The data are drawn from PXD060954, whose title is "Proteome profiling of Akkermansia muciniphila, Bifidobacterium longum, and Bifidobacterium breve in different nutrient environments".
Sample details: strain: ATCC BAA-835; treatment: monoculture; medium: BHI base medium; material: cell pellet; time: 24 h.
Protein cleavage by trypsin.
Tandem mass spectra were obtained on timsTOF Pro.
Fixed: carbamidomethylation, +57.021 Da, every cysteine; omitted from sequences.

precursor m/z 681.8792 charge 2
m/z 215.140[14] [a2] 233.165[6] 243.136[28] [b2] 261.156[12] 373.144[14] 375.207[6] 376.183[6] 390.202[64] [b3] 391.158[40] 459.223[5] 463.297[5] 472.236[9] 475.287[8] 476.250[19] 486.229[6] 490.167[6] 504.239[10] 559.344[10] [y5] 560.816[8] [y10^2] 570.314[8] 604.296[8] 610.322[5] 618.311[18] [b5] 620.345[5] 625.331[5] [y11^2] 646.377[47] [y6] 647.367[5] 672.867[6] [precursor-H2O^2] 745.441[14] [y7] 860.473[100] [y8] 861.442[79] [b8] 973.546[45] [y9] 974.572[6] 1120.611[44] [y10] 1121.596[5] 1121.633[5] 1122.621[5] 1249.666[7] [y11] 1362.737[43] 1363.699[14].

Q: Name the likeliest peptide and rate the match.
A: {"LEFIDVSGILEK": "99%"}

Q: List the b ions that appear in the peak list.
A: b2, b3, b5 and b8.

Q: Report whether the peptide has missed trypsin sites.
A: Zero missed sites.